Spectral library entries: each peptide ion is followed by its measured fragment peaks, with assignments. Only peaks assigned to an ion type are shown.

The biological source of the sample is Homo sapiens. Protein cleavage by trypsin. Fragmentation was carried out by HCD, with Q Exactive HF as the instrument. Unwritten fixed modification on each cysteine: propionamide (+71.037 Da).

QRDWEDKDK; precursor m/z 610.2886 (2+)
101.071 10 a1
129.102 100 y1-H2O
130.087 20 y1-NH3
147.113 50 y1
244.130 14 y2-H2O
262.140 38 y2
390.234 20 y3
400.193 8 b3
505.260 9 y4
528.235 13 b8-H2O^2+
528.724 12 b8-NH3^2+
537.239 39 b8^2+
601.282 88 precursor-H2O^2+
715.312 18 b5
812.328 9 b6-H2O
813.318 9 b6-NH3
820.380 8 y6
830.344 45 b6
958.437 20 b7
1056.451 8 b8-NH3
1073.453 26 b8
Assignment confidence: very strong, 99%

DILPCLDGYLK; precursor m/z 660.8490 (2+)
129.103 24 y1-H2O
130.087 8 y1-NH3
136.076 32 imm Y
147.113 18 y1
183.149 13 internal-LP-CO
201.124 99 a2
211.145 14 internal-LP
229.119 84 b2
244.111 6 internal-PC-CO
260.197 7 y2
272.106 9 internal-PC
342.203 6 b3
480.284 19 y4
490.251 84 y8^2+
500.220 13 internal-PCLD
546.794 11 y9^2+
708.397 16 y6
720.301 11 internal-PCLDGY
882.438 25 y7
979.493 100 y8
1075.553 7 y9-NH3
1092.577 10 y9
Assignment confidence: very strong, 99%